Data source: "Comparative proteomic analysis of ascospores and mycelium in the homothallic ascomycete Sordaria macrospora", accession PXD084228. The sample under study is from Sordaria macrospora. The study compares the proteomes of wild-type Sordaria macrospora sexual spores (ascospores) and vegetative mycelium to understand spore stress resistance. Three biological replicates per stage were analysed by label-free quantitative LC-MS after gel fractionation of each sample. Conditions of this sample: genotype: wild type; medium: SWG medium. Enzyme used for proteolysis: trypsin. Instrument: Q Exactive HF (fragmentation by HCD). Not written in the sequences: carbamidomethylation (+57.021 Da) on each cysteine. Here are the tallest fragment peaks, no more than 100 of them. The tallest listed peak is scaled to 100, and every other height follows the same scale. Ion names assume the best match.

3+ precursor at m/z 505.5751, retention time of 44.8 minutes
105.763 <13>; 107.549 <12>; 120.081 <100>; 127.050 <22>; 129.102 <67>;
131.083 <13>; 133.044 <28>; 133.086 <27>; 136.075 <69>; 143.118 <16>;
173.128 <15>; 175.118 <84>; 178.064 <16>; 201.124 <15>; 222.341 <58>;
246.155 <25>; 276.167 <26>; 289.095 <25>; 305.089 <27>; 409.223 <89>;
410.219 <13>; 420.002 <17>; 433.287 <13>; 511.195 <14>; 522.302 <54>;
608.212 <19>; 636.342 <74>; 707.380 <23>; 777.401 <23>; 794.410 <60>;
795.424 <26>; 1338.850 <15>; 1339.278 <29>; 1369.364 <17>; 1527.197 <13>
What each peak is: 175.12 = y1 +R, 246.16 = y2 +A, 522.30 = y4 +LY, 636.34 = y5 +N, 707.38 = y6 +A, 794.41 = y7 +S, 608.21 = b5, 305.09 = a3, 173.13 = int LS-CO, 201.12 = int LS, 289.10 = int CQ, 120.08 = immonium F, 133.04 = immonium C(cam), 136.08 = immonium Y
Potential peptides:
  GDCQFLSANLYAR - 99%
Modified residues: only the fixed ones
Elemental formula: C65H99N19O21S
Mass error: +3.4 ppm
Explained intensity: 54%
Organism: Sordaria macrospora
Residues the ladder does not order: G1-F5, L10-Y11